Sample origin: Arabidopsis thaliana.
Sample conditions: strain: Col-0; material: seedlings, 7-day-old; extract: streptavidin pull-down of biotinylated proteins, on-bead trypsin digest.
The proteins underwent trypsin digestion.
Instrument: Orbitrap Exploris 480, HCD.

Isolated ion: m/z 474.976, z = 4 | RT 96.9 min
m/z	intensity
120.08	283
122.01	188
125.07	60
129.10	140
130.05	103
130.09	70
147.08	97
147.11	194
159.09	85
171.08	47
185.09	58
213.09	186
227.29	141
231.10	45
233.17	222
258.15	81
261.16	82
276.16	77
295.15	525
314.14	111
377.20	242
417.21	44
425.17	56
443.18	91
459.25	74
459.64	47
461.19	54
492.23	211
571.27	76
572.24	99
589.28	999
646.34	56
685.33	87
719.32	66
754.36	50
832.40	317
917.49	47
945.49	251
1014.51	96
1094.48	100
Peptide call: LFTFHADIC[+45.9877]TLPDTEK [very strong]
Chemical formula: C85H129N19O26S2; Monoisotopic mass: 1895.8798 Da; Explained intensity: 77%; Bonds covered: 10 of 15; Source protein: Albumin (ALB, P02769); Position in protein: 529-544; Taxon: Bos taurus; Order not fixed by the main ion series: L1-F2, T3-H5, A6-D7, T10-L11
Labelled peaks:
120.08	283	F immonium
122.01	188	n/a
125.07	60	n/a
129.10	140	y1-H2O
130.05	103	n/a
130.09	70	y1-NH3
147.08	97	n/a
147.11	194	y1
159.09	85	n/a
171.08	47	n/a
185.09	58	int. PD-CO
213.09	186	int. PD
227.29	141	n/a
231.10	45	int. TE
233.17	222	a2
258.15	81	y2-H2O
261.16	82	b2
276.16	77	y2
295.15	525	y5^2+
314.14	111	int. PDT
377.20	242	y3
417.21	44	n/a
425.17	56	n/a
443.18	91	int. PDTE
459.25	74	n/a
459.64	47	n/a
461.19	54	int. C[+45.9877]TLP
492.23	211	y4
571.27	76	y5-H2O
572.24	99	n/a
589.28	999	y5
646.34	56	b5
685.33	87	n/a
719.32	66	n/a
754.36	50	n/a
832.40	317	b7
917.49	47	a8
945.49	251	b8
1014.51	96	n/a
1094.48	100	b9